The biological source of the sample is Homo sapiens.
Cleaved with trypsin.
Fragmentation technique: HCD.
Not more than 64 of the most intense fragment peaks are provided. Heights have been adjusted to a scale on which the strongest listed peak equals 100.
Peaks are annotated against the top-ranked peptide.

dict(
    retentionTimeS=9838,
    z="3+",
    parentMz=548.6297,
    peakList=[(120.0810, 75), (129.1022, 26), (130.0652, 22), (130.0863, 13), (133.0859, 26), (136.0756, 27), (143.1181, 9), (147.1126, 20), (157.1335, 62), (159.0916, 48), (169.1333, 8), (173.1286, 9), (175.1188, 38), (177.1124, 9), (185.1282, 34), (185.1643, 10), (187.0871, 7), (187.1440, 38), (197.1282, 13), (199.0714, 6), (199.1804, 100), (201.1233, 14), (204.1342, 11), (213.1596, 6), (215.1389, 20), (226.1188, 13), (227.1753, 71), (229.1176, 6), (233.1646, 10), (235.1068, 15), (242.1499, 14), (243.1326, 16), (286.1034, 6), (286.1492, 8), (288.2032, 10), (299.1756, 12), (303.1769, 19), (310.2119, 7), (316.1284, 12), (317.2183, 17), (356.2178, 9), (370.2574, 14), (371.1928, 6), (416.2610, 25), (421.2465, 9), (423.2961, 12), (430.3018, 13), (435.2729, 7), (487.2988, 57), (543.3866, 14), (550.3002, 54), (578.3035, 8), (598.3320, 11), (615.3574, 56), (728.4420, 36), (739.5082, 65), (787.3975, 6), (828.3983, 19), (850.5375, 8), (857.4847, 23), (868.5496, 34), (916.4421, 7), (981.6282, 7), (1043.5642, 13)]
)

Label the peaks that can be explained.
157.1335 is a2, 487.2988 is y4, 615.3574 is y5, 159.0916 is imm. W, 175.1188 is y1, 728.4420 is y6, 185.1282 is b2, 416.2610 is y3, 857.4847 is y7, 303.1769 is y2, 1043.5642 is y8, 598.3320 is y5-NH3, 286.1492 is y2-NH3, 916.4421 is b8, 787.3975 is b7, 371.1928 is internal ELQ

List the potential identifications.
ALESSLWELQALQR
Conf.: 99%
Looks chimeric with: LLEPVLLLGK (2+), giving 147.1126 is y1, 204.1342 is y2, 227.1753 is b2, 317.2183 is y3, 356.2178 is b3, 430.3018 is y4, 543.3866 is y5, 739.5082 is y7, 868.5496 is y8, 981.6282 is y9